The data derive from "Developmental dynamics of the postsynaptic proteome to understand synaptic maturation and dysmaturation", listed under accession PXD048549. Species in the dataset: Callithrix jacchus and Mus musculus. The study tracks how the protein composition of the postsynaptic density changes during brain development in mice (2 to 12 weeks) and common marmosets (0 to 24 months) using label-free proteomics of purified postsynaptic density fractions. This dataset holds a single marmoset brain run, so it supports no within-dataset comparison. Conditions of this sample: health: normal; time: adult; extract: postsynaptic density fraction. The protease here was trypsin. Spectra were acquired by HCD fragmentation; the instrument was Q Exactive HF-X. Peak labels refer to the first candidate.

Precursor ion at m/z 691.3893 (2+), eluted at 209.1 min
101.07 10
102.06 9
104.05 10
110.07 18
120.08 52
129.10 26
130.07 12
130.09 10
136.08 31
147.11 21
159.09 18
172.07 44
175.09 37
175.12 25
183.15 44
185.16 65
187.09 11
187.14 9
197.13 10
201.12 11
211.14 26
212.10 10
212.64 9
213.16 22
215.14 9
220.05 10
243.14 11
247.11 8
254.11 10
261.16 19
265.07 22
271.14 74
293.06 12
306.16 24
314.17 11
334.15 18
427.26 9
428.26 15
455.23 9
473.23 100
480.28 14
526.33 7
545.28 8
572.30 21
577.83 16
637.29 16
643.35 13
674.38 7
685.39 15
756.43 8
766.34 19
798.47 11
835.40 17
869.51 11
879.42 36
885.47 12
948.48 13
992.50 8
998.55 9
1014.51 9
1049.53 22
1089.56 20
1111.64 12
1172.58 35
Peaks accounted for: y5+ at 473.23 | b3+ at 271.14 | b2+ at 172.07 | y1-H2O+ at 129.10 | y1+ at 147.11 | y6+ at 572.30 | y3+ at 261.16 | y7+ at 685.39 | y11+ at 1111.64 | y8+ at 798.47 | y9+ at 869.51 | internal IEA at 314.17 | b3-NH3+ at 254.11 | y1-NH3+ at 130.09 | y10+ at 998.55 | internal IEAL at 427.26 | y5-H2O+ at 455.23 | Imm-E at 102.06
Proposed peptide: NGVIEALLVPDGGK
Confidence: confident, 99%
Formula: C61H104N16O20; Monoisotopic mass: 1380.7613 Da; Error: +2.0 ppm; Explained intensity: 33%; Bond coverage: 10 of 13; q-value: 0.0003; Measured neutral mass: 1380.764 Da; Peptide ends: one end was not made by the enzyme; Residues whose order the peaks leave open: N1-G2, P10-D11